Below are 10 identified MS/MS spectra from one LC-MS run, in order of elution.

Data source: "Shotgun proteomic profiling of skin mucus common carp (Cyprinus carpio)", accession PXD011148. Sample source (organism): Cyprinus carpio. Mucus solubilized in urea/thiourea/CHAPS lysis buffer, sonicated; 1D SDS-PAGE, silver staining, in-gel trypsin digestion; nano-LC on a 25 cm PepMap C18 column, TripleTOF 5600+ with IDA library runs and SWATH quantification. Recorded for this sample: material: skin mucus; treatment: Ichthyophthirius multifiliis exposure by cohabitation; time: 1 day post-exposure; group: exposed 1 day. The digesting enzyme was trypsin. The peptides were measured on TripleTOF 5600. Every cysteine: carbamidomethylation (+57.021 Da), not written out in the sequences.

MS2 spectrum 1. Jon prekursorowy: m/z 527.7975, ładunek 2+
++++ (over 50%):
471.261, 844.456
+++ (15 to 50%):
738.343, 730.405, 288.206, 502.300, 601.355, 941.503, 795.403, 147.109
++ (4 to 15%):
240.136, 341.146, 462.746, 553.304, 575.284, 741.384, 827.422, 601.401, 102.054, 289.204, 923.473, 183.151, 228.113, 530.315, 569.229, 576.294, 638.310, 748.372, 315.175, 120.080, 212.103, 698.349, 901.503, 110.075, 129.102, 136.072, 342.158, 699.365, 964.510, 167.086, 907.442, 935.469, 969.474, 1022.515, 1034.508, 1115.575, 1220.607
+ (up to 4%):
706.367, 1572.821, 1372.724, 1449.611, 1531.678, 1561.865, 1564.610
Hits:
1) LPNEVNQIK - 0.99
Peaks accounted for: 129.102 [y1-18], 183.151 [a2], 212.103 [PN internal], 341.146 [PNE internal], 462.746 [y8-17(2+)], 471.261 [y8(2+)], 502.300 [y4], 553.304 [b5], 601.355 [y5], 730.405 [y6], 795.403 [b7], 827.422 [y7-17], 844.456 [y7], 941.503 [y8]

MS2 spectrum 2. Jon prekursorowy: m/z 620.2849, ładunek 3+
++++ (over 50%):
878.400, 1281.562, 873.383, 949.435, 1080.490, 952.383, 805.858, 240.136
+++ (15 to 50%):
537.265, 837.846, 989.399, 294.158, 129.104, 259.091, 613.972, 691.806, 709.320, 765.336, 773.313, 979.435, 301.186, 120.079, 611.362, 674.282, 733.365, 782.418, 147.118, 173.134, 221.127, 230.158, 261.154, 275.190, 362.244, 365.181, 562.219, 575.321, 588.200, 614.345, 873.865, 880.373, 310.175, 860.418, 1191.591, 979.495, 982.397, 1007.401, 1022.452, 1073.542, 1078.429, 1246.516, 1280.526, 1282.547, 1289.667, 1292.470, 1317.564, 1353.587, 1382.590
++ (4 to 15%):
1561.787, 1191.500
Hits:
1) ISEFTSNMAEEEEKSK - 0.99
Peaks accounted for: 120.079 [immonium F], 362.244 [y3], 691.806 [y12(2+)], 765.336 [y13(2+)], 873.383 [y15(2+)], 878.400 [y7], 949.435 [y8], 1080.490 [y9], 1281.562 [y11], 1382.590 [y12]

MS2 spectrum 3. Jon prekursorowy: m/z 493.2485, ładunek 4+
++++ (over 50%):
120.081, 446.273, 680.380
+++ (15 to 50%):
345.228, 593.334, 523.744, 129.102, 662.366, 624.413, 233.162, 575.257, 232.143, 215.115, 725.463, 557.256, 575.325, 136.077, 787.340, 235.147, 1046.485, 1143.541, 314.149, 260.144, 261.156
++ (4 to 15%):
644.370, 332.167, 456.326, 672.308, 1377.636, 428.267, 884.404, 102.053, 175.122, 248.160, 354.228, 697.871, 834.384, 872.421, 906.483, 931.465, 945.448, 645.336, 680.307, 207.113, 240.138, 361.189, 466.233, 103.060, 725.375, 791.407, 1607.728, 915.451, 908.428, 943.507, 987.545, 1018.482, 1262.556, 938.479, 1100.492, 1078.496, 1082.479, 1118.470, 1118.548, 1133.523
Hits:
1) MKTSEKEPDPFSFTIGR - 0.98
Peaks accounted for: 120.081 [immonium F], 175.122 [y1], 215.115 [y2-17], 232.143 [y2], 260.144 [b2], 345.228 [y3], 361.189 [b3], 428.267 [y4-18], 446.273 [y4], 466.233 [b8(2+)], 523.744 [b9(2+)], 575.325 [y5-18], 593.334 [y5], 662.366 [y6-18], 680.307 [b12-18(2+)], 680.380 [y6], 906.483 [y8-18], 931.465 [b8], 1046.485 [b9], 1118.548 [y10-18], 1143.541 [b10], 1377.636 [b12], 1607.728 [b14-18]

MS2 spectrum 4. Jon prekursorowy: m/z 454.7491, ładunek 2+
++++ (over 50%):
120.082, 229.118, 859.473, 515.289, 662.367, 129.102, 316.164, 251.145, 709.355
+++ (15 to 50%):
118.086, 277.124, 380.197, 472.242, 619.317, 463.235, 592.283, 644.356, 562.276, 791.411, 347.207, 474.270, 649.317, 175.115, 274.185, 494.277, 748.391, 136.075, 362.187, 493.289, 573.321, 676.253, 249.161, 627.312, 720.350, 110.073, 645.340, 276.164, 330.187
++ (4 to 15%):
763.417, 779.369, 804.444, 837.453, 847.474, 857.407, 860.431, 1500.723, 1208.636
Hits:
1) AKFPAFEV - 0.99
Peaks accounted for: 118.086 [y1], 120.082 [immonium F], 229.118 [y2-18], 316.164 [FPA internal], 330.187 [b3-17], 347.207 [b3], 463.235 [FPAF internal], 515.289 [b5], 644.356 [b6-18], 645.340 [b6-17], 662.367 [b6], 709.355 [y6], 763.417 [a7], 791.411 [b7], 837.453 [y7]

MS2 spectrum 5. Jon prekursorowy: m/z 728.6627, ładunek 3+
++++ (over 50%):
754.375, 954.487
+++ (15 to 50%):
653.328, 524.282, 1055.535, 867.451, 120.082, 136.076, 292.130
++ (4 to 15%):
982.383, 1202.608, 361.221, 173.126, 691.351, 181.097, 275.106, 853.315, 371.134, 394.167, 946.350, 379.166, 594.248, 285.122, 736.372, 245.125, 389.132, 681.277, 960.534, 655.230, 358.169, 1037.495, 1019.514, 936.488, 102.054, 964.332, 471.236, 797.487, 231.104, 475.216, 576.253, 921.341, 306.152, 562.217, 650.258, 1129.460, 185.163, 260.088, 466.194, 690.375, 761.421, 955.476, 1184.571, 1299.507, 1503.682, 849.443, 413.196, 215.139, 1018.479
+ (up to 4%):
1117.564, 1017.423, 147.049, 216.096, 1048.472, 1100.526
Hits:
1) YQSSQSGDEFTSLTEYVSR - 0.99
Peaks accounted for: 102.054 [immonium E], 120.082 [immonium F], 136.076 [immonium Y], 215.139 [LT internal], 216.096 [QS internal], 245.125 [y2-17], 260.088 [SGD internal], 275.106 [b2-17], 292.130 [b2], 361.221 [y3], 379.166 [b3], 389.132 [SGDE internal], 466.194 [b4], 524.282 [y4], 594.248 [b5], 653.328 [y5], 681.277 [b6], 736.372 [y6-18], 754.375 [y6], 849.443 [y7-18], 853.315 [b8], 867.451 [y7], 936.488 [y8-18], 954.487 [y8], 982.383 [b9], 1055.535 [y9], 1129.460 [b10], 1184.571 [y10-18], 1202.608 [y10], 1299.507 [b12-18], 1503.682 [y13]

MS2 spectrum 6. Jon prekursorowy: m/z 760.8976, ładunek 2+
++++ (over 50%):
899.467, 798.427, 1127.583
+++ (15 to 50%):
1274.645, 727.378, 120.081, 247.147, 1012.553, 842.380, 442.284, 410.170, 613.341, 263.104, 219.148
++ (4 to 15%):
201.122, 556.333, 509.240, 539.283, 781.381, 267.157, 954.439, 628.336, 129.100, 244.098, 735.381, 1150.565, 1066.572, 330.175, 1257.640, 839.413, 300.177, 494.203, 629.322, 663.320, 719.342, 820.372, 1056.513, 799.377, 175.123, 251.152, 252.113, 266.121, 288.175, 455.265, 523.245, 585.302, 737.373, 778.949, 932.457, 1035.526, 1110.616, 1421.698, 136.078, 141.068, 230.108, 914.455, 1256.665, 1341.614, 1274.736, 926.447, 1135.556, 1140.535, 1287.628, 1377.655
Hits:
1) FDFIVYKVNM(ox)TK - 0.90
Peaks accounted for: 120.081 [immonium F], 136.078 [immonium Y], 263.104 [b2], 410.170 [b3], 509.240 [y4], 899.467 [y7], 1012.553 [b8]

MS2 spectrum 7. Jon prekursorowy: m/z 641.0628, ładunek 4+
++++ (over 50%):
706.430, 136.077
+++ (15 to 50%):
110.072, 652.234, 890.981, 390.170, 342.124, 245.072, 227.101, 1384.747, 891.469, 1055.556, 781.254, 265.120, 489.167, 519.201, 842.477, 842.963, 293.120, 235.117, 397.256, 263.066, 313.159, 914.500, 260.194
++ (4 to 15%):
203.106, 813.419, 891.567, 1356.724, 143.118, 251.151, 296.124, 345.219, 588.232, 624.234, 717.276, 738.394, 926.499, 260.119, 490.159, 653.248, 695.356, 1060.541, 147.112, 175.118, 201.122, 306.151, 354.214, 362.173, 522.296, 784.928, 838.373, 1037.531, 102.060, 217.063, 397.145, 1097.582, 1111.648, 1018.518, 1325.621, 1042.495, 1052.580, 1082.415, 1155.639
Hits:
1) M(ox)DPEYEPDEEEVRVLFGLHLK - 0.90
Peaks accounted for: 110.072 [immonium H], 136.077 [immonium Y], 147.112 [y1], 260.194 [y2], 263.066 [b2], 296.124 [b3-64], 397.256 [y3], 489.167 [b4], 624.234 [a5], 652.234 [b5], 784.928 [y13(2+)], 890.981 [y15(2+)]

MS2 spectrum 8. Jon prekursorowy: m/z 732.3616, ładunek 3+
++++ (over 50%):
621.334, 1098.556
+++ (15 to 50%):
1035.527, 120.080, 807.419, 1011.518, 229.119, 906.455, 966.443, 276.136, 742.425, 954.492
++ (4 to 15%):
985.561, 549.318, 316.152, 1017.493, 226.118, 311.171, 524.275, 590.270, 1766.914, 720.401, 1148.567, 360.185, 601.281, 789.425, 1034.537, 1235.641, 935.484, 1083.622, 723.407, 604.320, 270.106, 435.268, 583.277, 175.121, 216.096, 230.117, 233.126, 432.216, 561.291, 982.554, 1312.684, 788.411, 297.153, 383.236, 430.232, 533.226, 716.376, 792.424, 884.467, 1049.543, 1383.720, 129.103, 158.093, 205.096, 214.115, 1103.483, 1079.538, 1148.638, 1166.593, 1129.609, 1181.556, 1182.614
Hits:
1) SAFQSSFQTISGFSVPYVSR - 0.90
Peaks accounted for: 120.080 [immonium F], 158.093 [y1-17], 175.121 [y1], 205.096 [GF internal], 216.096 [QS internal], 276.136 [FQ internal], 311.171 [y5(2+)], 524.275 [y4], 604.320 [y5-17], 621.334 [y5], 720.401 [y6], 789.425 [y7-18], 954.492 [y8], 966.443 [b9-18], 1011.518 [y9], 1098.556 [y10], 1312.684 [y12]

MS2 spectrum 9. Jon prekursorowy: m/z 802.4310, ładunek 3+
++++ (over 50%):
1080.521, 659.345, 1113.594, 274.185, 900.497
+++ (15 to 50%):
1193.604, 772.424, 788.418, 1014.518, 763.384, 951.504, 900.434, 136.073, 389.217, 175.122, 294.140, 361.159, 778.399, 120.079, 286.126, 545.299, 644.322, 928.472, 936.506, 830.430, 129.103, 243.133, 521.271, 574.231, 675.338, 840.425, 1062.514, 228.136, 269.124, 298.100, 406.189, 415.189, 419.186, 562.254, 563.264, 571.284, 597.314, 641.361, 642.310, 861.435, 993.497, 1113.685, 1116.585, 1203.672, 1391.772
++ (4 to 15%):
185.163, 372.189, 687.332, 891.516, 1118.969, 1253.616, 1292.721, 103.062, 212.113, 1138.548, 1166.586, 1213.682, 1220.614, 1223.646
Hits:
1) STNKPFLYEIVVNQLNGVDVR - 0.99
Peaks accounted for: 120.079 [immonium F], 136.073 [immonium Y], 175.122 [y1], 243.133 [EI internal], 274.185 [y2], 372.189 [y3-17], 389.217 [y3], 521.271 [PFLY internal], 545.299 [y5], 597.314 [b10(2+)], 642.310 [y6-17], 659.345 [y6], 675.338 [b6], 772.424 [y7], 788.418 [b7], 900.497 [y8], 951.504 [b8], 1014.518 [y9], 1062.514 [b9-18], 1080.521 [b9], 1113.594 [y10], 1193.604 [b10], 1391.772 [b12]

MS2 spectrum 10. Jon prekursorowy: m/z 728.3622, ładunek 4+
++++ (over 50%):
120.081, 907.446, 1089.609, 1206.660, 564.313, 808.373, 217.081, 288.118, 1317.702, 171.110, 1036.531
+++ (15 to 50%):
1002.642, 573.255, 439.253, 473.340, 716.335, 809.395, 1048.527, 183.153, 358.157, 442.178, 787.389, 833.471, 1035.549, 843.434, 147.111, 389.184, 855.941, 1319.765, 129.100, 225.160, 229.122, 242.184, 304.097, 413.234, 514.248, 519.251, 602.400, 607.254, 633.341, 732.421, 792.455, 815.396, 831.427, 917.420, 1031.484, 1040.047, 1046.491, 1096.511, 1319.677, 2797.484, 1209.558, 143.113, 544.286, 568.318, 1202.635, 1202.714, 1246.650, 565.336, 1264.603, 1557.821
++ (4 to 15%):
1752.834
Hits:
1) GILEDMGVTDAFGDTADLSGLTEEVKVK - 0.90
Peaks accounted for: 120.081 [immonium F], 147.111 [y1], 171.110 [b2], 288.118 [TDA internal], 358.157 [LED internal], 389.184 [MGVT internal], 413.234 [b4], 473.340 [y4], 716.335 [b7], 815.396 [b8], 831.427 [y16(2+)], 1031.484 [b10], 1048.527 [y20(2+)], 1089.609 [y10], 1202.714 [y11], 1317.702 [y12]